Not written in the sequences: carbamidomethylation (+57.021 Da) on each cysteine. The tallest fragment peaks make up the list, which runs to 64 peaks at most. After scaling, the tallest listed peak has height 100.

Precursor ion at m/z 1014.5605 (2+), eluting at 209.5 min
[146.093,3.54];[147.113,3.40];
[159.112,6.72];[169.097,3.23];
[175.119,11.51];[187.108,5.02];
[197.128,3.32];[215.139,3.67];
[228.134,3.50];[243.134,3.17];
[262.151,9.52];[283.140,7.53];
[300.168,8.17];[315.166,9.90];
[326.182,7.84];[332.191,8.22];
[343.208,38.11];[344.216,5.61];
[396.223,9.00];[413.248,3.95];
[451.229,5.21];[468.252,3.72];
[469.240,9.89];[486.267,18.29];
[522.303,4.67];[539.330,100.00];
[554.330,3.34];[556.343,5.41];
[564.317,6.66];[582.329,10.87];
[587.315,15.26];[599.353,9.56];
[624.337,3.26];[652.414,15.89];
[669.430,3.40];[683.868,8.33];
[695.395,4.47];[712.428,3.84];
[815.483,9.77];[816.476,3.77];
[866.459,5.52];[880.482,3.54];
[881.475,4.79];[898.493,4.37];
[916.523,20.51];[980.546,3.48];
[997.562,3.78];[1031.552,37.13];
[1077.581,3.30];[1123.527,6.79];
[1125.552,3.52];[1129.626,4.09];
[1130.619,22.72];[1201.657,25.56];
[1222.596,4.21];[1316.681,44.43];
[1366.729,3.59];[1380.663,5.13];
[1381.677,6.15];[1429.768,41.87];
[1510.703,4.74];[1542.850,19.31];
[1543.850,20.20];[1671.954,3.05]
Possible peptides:
* SVQK[Carbamyl]LLDAVDTYIPVPAR (prob. 95%)
Modified residues: carbamylation on K4
Theoretical neutral mass: 2027.1051 Da
Precursor mass error: +0.6 ppm
From protein: Elongation factor Tu, mitochondrial (TUFM, P49411)
Protein positions: 238-255
Marked peaks: 175.119: y1, 343.208: y3, 539.330: y5, 652.414: y6, 815.483: y7, 916.523: y8, 1031.552: y9, 1130.619: y10, 1201.657: y11, 1316.681: y12, 1429.768: y13, 1542.850: y14, 187.108: b2, 315.166: b3, 486.267: b4, 599.353: b5, 712.428: b6, 898.493: b8, 997.562: b9, 326.182: y3-NH3, 522.303: y5-NH3, 169.097: b2-H2O, 468.252: b4-H2O, 469.240: b4-NH3, 582.329: b5-NH3, 880.482: b8-H2O, 881.475: b8-NH3, 980.546: b9-NH3, 159.112: a2, 197.128: internal PV, 228.134: internal VQ, 300.168: internal QK[Carbamyl], 413.248: internal QK[Carbamyl]L, 1543.850: y14 isotope

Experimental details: Biological source: Homo sapiens. Proteins were proteolysed with trypsin. Fragmentation: HCD.